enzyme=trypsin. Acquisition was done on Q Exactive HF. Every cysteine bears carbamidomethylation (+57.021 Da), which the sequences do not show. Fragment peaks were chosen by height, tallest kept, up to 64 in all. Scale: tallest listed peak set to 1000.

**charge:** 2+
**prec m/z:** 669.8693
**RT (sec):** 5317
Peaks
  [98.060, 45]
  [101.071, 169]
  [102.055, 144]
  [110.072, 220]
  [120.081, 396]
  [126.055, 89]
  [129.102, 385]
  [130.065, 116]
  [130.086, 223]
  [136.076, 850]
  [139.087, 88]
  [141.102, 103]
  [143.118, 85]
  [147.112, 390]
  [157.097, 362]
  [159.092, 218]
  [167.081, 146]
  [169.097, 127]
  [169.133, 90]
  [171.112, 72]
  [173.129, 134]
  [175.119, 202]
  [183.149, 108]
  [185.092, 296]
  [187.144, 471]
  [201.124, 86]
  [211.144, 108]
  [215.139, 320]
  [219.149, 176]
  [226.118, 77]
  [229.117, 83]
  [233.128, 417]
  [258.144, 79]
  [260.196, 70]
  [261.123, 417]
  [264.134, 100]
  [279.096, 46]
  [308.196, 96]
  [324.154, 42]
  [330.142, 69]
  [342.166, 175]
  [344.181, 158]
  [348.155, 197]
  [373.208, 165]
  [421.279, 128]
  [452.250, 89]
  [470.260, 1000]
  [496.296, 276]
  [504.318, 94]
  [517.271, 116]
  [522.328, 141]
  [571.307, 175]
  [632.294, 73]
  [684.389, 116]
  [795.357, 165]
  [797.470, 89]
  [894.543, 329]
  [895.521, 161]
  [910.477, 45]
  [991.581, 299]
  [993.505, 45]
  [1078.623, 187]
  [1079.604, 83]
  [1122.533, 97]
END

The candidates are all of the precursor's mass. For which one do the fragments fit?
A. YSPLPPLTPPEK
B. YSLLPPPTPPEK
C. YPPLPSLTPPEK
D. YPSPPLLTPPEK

It is D, YPSPPLLTPPEK.

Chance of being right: 0.99
Marked peaks: y1+ = 147.112, y3+ = 373.208, y4+ = 470.260, y5+ = 571.307, y6+ = 684.389, y7+ = 797.470, y9+ = 991.581, y9++ = 496.296, b2+ = 261.123, b3+ = 348.155, y1-H2O+ = 129.102, y1-NH3+ = 130.086, y2-H2O+ = 258.144, y4-H2O+ = 452.250, b3-H2O+ = 330.142, a2+ = 233.128, int PS-CO = 157.097, int PS-H2O = 167.081, int PL-CO = 183.149, int PS = 185.092, int LT-CO = 187.144, int PL = 211.144, int LT = 215.139, int PPL = 308.196, int PPE = 324.154, int PPLL = 421.279, int PPLLT = 522.328, immonium E = 102.055, immonium Y = 136.076